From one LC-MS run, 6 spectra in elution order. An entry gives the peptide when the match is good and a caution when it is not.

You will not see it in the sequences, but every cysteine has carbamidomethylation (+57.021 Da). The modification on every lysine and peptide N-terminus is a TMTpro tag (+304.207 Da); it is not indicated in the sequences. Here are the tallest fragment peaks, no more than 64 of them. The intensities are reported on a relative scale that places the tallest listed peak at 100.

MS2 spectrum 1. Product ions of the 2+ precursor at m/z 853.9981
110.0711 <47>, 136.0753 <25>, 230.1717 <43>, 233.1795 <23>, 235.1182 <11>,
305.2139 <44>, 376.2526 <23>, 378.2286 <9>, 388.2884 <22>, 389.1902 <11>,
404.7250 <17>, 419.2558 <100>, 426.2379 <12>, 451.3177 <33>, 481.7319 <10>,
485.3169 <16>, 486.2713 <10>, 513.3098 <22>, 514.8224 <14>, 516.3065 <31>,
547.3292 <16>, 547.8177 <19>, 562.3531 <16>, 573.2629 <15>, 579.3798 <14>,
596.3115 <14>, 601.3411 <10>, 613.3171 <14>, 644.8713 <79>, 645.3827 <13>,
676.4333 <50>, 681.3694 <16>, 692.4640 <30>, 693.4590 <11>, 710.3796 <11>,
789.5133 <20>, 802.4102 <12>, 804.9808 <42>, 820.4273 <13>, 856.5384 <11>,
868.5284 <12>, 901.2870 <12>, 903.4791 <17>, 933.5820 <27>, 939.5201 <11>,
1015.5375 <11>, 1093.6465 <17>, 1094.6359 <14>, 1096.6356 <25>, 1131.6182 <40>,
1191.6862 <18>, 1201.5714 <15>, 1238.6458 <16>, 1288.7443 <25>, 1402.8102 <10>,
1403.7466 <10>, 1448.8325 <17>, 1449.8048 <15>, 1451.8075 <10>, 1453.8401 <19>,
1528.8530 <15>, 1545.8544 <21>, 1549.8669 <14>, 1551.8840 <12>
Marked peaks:
y1 +K 451.3177
y2 +Q 579.3798
y3 +I 692.4640
y6 +HTY 1093.6465
y6(2+) 547.3292
b1 +N 419.2558
b2 +P 516.3065
b5(2+) +PHT 426.2379
y2-17 562.3531
b8-17 1238.6458
Imm-H 110.0711
Imm-Y 136.0753
tag ion 305.2139
Plausible peptides:
#1 NPPHTYIQK selected as M+1, 99%
Elemental formula: C66[13C]14H126N16[15N]4O20; Matched intensity: 30%; Cleavages seen: 7 of 8; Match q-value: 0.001; Measured neutral mass: 1705.982 Da (M+1 peak)

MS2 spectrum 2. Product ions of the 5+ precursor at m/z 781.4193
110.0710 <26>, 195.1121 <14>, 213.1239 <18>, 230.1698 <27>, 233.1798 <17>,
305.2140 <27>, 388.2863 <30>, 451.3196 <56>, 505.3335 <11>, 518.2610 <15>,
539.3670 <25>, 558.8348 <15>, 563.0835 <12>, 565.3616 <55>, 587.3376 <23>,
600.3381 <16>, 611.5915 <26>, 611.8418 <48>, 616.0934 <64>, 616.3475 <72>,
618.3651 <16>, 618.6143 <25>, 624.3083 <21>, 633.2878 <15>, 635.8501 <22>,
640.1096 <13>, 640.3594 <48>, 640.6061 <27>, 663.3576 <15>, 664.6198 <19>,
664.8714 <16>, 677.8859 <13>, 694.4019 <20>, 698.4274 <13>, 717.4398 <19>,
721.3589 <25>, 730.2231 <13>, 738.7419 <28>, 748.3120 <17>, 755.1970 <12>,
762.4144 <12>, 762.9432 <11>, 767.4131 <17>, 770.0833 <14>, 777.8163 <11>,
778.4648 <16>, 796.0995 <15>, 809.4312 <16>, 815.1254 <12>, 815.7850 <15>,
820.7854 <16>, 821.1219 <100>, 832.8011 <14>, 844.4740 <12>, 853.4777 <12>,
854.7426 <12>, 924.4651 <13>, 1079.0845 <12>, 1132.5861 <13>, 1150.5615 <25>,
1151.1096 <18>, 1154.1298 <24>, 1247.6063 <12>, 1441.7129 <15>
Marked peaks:
y1 +K 451.3196
y2 +N 565.3616
y3 +E 694.4019
y4 +D 809.4312
y5 +D 924.4651
y7 +PE 1150.5615
y8 +P 1247.6063
y8(2+) 624.3083
y10 +PP 1441.7129
y10(2+) 721.3589
b4(2+) 539.3670
b7(2+) +WCT 762.9432
b9(3+) +HH 600.3381
b12(3+) +KDD 821.1219
b13(3+) +P 853.4777
prec-17(5+) 777.8163
int. PPPPE 518.2610
int. PPPPED 633.2878
Imm-H 110.0710
tag ion 305.2140
Plausible peptides:
#1 KVIQWCTHHKDDPPPPEDDENK selected as M+1, 99%
Elemental formula: C148[13C]28H273N37[15N]8O51S; Matched intensity: 36%; Cleavages seen: 12 of 21; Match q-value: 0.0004; Organism: Homo sapiens; Measured neutral mass: 3902.060 Da (M+1 peak)

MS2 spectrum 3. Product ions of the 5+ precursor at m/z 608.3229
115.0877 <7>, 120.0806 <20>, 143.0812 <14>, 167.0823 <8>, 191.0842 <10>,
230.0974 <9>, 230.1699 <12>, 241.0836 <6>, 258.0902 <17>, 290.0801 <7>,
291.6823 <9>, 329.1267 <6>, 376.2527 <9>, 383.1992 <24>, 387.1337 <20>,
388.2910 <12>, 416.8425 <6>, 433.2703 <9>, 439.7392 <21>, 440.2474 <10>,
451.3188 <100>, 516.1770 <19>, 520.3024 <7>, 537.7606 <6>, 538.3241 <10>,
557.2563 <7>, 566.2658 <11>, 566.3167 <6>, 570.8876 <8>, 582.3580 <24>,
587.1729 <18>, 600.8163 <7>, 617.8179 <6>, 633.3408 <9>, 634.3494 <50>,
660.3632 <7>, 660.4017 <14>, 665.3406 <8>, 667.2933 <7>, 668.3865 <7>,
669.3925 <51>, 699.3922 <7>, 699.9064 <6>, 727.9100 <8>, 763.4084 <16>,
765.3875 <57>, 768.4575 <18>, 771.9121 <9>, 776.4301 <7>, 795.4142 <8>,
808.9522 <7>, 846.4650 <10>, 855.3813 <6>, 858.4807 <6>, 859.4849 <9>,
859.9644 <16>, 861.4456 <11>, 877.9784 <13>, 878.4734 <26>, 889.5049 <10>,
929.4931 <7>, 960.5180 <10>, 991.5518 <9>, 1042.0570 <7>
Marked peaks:
y1 +K 451.3188
y2 +M 582.3580
y2(2+) 291.6823
y3 +S 669.3925
y4 +V 768.4575
b1 +A 376.2527
b2 +G 433.2703
b3 +S 520.3024
b4 +N 634.3494
b5 +M 765.3875
b6 +L 878.4734
b7 +L 991.5518
b11(2+) 699.3922
b12(2+) +G 727.9100
b13(2+) +P 776.4301
y5-18(2+) 440.2474
b6-17 861.4456
int. PC 258.0902
int. CE 290.0801
int. PCE 387.1337
int. PCEE 516.1770
Plausible peptides:
#1 AGSNMLLIGVHGPTTPCEEVSMK selected as M+1, 99%
Elemental formula: C118[13C]14H220N30[15N]4O40S3; Matched intensity: 53%; Cleavages seen: 14 of 22; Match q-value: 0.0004; Organism: Homo sapiens; Measured neutral mass: 3036.578 Da (M+1 peak)

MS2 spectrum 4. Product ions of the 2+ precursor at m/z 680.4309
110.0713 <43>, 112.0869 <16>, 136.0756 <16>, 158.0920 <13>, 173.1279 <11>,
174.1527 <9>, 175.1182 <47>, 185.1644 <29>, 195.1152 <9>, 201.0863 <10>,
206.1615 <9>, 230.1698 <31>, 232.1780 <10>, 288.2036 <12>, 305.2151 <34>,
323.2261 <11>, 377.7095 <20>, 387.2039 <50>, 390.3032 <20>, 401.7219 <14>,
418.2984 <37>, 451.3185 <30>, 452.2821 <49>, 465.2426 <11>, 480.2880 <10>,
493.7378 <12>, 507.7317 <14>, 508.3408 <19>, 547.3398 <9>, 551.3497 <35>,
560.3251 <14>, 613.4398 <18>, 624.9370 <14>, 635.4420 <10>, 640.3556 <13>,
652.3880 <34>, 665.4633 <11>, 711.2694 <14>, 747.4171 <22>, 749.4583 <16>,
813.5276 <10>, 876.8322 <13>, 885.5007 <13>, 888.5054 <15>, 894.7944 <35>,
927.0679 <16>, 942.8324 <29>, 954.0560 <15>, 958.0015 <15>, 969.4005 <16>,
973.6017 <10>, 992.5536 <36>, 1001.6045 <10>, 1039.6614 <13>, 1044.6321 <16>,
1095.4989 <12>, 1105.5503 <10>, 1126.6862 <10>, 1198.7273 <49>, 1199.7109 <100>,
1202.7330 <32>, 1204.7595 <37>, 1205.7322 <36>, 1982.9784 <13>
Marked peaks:
y1 +R 175.1182
y2 +L 288.2036
y5 +LLV 613.4398
y7 +AE 813.5276
b1 +L 418.2984
b2 +E 547.3398
b4 +AE 747.4171
b6 +LL 973.6017
y1-17 158.0920
a1 390.3032
Imm-R-17 112.0869
tag ion 305.2151
Plausible peptides:
#1 LEAELLVLR, 85%
Elemental formula: C56[13C]7H111N13[15N]2O17; Matched intensity: 18%; Cleavages seen: 6 of 8; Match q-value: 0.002; Organism: Homo sapiens; Measured neutral mass: 1358.847 Da

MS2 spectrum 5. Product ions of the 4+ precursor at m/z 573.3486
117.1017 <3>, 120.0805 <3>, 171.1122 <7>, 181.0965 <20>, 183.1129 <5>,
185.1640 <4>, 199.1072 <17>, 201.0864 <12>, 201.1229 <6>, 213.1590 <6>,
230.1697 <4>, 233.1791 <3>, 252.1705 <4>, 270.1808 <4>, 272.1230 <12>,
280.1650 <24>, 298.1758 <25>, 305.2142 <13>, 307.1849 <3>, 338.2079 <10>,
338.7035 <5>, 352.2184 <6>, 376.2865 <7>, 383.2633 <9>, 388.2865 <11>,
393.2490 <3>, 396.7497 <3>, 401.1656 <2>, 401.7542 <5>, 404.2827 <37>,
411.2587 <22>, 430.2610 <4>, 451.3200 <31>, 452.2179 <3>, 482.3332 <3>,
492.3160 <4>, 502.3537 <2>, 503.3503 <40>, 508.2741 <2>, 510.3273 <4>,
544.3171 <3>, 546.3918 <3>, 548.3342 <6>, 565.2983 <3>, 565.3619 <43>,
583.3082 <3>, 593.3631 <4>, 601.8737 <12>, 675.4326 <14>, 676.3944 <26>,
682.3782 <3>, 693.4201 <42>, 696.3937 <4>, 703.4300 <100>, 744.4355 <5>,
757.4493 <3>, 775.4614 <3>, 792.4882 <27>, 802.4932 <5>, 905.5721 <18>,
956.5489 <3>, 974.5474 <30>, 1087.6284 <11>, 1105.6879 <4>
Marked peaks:
y1 +K 451.3200
y2 +N 565.3619
y3 +Q 693.4201
y4 +V 792.4882
y4(2+) 396.7497
y5 +L 905.5721
y7 +TV 1105.6879
y8(2+) +P 601.8737
y11(2+) +GDI 744.4355
b1 +V 404.2827
b2 +V 503.3503
b4 +AE 703.4300
b5 +V 802.4932
b7 +GD 974.5474
b8 +I 1087.6284
y2-17 548.3342
y3-17 676.3944
y3-17(2+) 338.7035
y4-17 775.4614
y8-17(2+) 593.3631
a1 376.2865
a3 546.3918
a4 675.4326
int. VA 171.1122
int. PT-18 181.0965
int. TV-18 183.1129
int. VL-28 185.1640
int. PT 199.1072
int. AE 201.0864
int. TV 201.1229
int. VL 213.1590
int. VGD 272.1230
int. PTV-18 280.1650
int. PTV 298.1758
int. EVGD 401.1656
int. IPTV 411.2587
int. PTVLV 510.3273
tag ion 305.2142
Plausible peptides:
#1 VVAEVGDIPTVLVQNK selected as M+1, 99%
Elemental formula: C91[13C]14H179N21[15N]4O30; Matched intensity: 86%; Cleavages seen: 12 of 15; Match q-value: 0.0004; Organism: Homo sapiens; Measured neutral mass: 2289.365 Da (M+1 peak)

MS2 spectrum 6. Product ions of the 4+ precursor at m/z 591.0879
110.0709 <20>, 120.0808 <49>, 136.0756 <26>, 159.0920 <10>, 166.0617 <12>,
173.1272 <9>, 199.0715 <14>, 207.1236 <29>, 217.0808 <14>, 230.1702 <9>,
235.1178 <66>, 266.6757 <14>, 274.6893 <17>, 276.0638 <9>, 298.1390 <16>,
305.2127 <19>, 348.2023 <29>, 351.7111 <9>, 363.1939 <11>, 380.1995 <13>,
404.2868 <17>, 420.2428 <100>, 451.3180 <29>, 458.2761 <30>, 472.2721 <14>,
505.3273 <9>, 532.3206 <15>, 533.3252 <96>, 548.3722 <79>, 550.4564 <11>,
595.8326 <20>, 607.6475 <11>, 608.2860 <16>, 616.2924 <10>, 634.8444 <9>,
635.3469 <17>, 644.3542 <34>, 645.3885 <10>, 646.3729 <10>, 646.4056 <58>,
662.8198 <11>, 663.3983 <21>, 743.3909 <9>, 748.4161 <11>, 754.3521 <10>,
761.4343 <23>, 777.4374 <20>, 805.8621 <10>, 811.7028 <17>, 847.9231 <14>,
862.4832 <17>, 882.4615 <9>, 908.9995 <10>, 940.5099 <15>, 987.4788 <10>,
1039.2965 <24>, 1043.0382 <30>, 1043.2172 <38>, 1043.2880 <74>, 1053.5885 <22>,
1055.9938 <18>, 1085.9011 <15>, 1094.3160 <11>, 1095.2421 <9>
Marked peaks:
y1 +K 451.3180
y3 +ET[-18.0106] 663.3983
y4 +N 777.4374
y5 +Y 940.5099
y6 +L 1053.5885
y7(2+) +H 595.8326
y8(2+) +P 644.3542
b1 +D 420.2428
b2 +L 533.3252
b3 +L 646.4056
b4 +D 761.4343
b5 +T 862.4832
y3-18 645.3885
y3-17 646.3729
y8-18(2+) 635.3469
a2 505.3273
int. LPH 348.2023
int. PHLYNE 754.3521
Imm-H 110.0709
Imm-Y 136.0756
tag ion 305.2127
Plausible peptides:
#1 DLLDTVLPHLYNET[-18.0106]K, 55%
#2 DLLDTVLPHLYNE[-18.0106]TK, 35%
Positional isomers that this scan does not fully resolve.
Organism: Homo sapiens; Measured neutral mass: 2360.322 Da

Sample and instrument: Derived from Homo sapiens. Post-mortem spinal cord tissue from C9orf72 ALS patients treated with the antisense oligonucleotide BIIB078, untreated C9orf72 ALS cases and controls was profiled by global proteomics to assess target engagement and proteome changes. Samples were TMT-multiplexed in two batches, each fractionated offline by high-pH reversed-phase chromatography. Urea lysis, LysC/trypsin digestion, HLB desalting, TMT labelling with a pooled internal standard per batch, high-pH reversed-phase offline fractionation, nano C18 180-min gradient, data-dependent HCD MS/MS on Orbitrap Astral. Sample details: run type: fraction series; material: spinal cord tissue; extract: high-pH reversed-phase peptide fraction; fraction: 05. The peptides come from proteins digested with trypsin. Mass spectrometer Orbitrap Astral, fragmentation HCD.